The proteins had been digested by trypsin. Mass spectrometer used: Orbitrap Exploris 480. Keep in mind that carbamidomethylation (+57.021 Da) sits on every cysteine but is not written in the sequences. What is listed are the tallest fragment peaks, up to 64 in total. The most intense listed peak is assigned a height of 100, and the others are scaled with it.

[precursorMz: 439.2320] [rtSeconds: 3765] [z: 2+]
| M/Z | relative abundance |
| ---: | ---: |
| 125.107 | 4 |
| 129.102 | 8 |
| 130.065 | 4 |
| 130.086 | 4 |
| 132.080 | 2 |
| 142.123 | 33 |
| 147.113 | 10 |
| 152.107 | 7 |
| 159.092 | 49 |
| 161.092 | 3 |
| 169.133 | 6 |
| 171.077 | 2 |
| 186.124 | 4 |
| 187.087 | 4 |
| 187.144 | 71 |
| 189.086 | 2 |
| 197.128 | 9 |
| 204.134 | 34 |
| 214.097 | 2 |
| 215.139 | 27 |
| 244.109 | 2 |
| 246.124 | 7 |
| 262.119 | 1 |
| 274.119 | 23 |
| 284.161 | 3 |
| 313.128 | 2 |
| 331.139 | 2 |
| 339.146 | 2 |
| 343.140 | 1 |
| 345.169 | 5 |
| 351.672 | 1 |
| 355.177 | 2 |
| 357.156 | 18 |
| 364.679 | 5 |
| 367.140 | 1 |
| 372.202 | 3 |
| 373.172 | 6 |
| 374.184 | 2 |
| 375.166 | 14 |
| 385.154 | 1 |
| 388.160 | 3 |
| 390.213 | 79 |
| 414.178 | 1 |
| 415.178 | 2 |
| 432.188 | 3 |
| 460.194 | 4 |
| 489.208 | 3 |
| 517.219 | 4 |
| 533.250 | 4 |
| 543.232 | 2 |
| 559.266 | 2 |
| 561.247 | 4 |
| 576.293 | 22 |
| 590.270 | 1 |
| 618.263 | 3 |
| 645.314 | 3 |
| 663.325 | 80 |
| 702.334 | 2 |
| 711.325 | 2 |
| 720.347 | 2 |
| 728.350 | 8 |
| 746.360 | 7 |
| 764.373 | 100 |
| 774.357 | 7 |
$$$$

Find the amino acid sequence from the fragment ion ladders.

The neutral mass of the precursor (m/z 439.2320, 2+) is 876.449 Da.

The y series is read from the C-terminus and starts from water plus a proton (19.018):
y1 147.113: +128.095 = K
y2 204.134: +57.021 = G
y3 390.213: +186.079 = W
y4 576.293: +186.080 = W
y5 663.325: +87.032 = S
y6 764.373: +101.048 = T
Subtracting the last y ion from MH+: 113.08 = L/I

The peptide in the match is ITSWWGK, at 876.449 Da by calculation. The ladders do not distinguish L from I.

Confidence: secure, 99%
What each peak is:
y1-H2O	129.102
y1-NH3	130.086
y1	147.113
W immonium	159.092
int(TS-CO)	161.092
int(TS-H2O)	171.077
y2-H2O	186.124
a2	187.144
int(TS)	189.086
b2-H2O	197.128
y2	204.134
b2	215.139
int(WG)	244.109
int(SW-CO)	246.124
int(SW)	274.119
b3-H2O	284.161
int(TSW-H2O)	357.156
y3-H2O	372.202
int(TSW)	375.166
y3	390.213
int(SWW)	460.194
int(SWWG)	517.219
y4-NH3	559.266
int(TSWW)	561.247
y4	576.293
y5-H2O	645.314
y5	663.325
y6-H2O	746.360
y6	764.373